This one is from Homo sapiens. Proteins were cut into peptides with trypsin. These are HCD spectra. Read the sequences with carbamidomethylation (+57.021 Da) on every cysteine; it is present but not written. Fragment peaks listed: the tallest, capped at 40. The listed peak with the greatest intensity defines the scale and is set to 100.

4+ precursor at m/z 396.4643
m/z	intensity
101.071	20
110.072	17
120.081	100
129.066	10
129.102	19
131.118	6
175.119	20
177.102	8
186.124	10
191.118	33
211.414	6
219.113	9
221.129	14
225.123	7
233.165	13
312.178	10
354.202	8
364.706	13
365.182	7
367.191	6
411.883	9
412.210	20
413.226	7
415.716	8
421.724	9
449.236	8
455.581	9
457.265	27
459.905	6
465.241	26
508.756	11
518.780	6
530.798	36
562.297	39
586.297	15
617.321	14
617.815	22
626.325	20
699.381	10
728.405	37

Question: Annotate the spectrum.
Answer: 175.119 (y1 +R); 312.178 (y2 +H); 449.236 (y3 +H); 225.123 (y3++); 586.297 (y4 +H); 699.381 (y5 +I); 518.780 (y8++ +SHL); 562.297 (y9++ +S); 626.325 (y10++ +Q); 455.581 (y11+++ +I); 219.113 (b2 +AF); 617.321 (y10-H2O++); 617.815 (y10-NH3++); 191.118 (a2); 101.071 (imm(Q)); 110.072 (imm(H)); 120.081 (imm(F))

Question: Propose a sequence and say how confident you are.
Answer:
1. AFIQSSHLIHHHR: confident, 99%

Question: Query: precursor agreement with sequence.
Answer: Referenced to the computed m/z of 396.4642, the error is +0.3 ppm.

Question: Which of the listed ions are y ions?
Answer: y1, y2, y3, y4, y5, y8, y9, y10 and y11.